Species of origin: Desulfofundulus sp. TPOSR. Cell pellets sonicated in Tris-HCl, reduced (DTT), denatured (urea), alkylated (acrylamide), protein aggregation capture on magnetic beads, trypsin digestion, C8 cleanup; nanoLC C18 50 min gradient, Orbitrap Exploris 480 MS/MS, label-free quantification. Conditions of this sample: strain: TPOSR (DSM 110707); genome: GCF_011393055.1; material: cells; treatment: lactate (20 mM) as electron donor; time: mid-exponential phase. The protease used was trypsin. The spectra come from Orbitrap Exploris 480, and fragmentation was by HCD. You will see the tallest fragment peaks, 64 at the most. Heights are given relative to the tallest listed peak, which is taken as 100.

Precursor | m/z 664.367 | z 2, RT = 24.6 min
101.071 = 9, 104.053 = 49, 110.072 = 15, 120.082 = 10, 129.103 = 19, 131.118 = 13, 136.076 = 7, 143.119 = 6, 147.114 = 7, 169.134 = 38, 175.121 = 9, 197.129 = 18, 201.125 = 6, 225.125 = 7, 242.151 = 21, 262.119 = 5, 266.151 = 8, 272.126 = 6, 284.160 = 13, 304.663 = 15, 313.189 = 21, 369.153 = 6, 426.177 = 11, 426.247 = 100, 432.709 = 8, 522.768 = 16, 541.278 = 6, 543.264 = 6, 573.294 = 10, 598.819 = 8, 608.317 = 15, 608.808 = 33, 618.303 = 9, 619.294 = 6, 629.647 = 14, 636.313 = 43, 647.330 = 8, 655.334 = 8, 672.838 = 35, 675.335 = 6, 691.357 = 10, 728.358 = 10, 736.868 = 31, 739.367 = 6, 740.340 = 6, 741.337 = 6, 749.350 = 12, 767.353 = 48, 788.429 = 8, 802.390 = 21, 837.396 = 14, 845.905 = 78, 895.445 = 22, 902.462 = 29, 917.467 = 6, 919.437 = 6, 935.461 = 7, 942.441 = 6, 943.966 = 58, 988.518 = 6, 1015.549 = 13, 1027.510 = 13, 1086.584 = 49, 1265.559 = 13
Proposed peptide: IQAIVNELNGEK (90%)
Mods: none; Monoisotopic mass: 1326.7143 Da; Share of listed intensity explained: 16%; Bonds covered: 4 of 11; Protein: Transcription termination/antitermination protein NusA (nusA, A0A1M6B4K7); Residues: 258-269
Peak labels: {"147.11": "y1", "902.46": "y8", "1015.55": "y9", "1086.58": "y10", "242.15": "b2", "313.19": "b3", "129.10": "y1-H2O", "598.82": "y11-H2O++", "225.13": "b2-NH3", "101.07": "immonium Q"}
Likely interfering peptide: GSHSGPLMPVSM[+15.9949]QQATPSRFDGPPR, charge 4, m/z 664.07; its peaks: y1 175.12, b4 369.15, b5 426.18, y4 426.25, y5 541.28, b7 636.31, b8 767.35